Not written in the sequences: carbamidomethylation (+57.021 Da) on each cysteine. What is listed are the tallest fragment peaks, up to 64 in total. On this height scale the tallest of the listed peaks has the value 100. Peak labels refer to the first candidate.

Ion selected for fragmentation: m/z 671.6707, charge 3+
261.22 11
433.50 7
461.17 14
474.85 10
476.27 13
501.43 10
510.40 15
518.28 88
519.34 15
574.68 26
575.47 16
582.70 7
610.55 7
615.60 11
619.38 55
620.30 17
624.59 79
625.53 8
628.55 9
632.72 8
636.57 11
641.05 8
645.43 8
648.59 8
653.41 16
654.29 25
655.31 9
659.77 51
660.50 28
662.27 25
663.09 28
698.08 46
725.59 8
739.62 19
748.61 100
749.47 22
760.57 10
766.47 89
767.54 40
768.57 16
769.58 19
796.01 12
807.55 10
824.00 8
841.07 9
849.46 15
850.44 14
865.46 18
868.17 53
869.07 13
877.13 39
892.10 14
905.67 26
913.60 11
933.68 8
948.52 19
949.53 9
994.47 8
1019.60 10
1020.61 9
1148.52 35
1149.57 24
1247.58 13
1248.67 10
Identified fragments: 461.17 is y4+ | 518.28 is y5+ +G | 619.38 is y6+ +T | 766.47 is y7+ +F | 865.46 is y8+ +V | 433.50 is y8++ | 994.47 is y9+ +E | 582.70 is y11++ +VA | 769.58 is y14++ +PFQ[Deamidated] | 877.13 is y16++ +SQ | 933.68 is y17++ +L | 261.22 is b2+ +FL | 476.27 is b4+ +SQ | 849.46 is b7+ +PFQ[Deamidated] | 948.52 is b8+ +V | 1019.60 is b9+ +A | 510.40 is b9++ | 1148.52 is b10+ +E | 1247.58 is b11+ +V | 624.59 is b11++ | 698.08 is b12++ +F | 748.61 is b13++ +T | 841.07 is b15++ +GQ | 905.67 is b16++ +E | 760.57 is y14-H2O++ | 868.17 is y16-H2O++ | 501.43 is b9-H2O++ | 739.62 is b13-H2O++ | 519.34 is y5+ 13C | 620.30 is y6+ 13C | 767.54 is y7+ 13C | 949.53 is b8+ 13C | 1149.57 is b10+ 13C | 1248.67 is b11+ 13C
Sequence: FLSQPFQ[Deamidated]VAEVFTGQEGK (highly likely)
Modified residues: deamidation on Q7
Elemental formula: C93H137N21O29
Calculated monoisotopic mass: 2011.9891 Da
Error: +0.6 ppm
Cleavages seen: 13 of 17
Precursor neutral mass: 2011.990 Da
Order taken from the database: S3-Q4, P5-Q7, G17-K18

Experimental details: The biological source of the sample is Magallana gigas. Experimental condition: material: gill mitochondria; extract: phosphoprotein-enriched mitochondrial proteins. Digestion of the proteins employed trypsin. Fragment m/z values are accurate only to about 0.5.